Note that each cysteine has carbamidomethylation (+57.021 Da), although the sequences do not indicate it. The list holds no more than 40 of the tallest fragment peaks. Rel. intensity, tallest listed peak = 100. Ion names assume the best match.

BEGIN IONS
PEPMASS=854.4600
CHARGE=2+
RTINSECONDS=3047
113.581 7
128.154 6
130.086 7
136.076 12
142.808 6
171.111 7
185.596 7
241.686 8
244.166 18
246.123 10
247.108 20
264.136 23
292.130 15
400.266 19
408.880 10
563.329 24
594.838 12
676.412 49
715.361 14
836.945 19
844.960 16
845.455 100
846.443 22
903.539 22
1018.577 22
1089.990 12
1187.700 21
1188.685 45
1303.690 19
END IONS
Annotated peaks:
244.166 y2 +PK
400.266 y3 +R
563.329 y4 +Y
676.412 y5 +I
903.539 y7 +NL
1018.577 y8 +N[Deamidated]
1188.685 y10 +GL
594.838 y10++
1303.690 y11 +D
292.130 b2 +QY
130.086 y1-NH3
264.136 a2
845.455 precursor-H2O++
171.111 int(GL)
136.076 imm. Y
Call: QYIDGLN[Deamidated]NLIYRPK, 98%
PTMs: deamidation on N7; Formula: C78H122N20O23; Monoisotopic mass: 1706.8992 Da; Mass error: +3.7 ppm; Backbone bonds with an ion: 9 of 13; Organism: Homo sapiens; Observed mass: 1706.905 Da

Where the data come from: organism=Homo sapiens. Proteins were cut into peptides with trypsin. Fragmentation = HCD.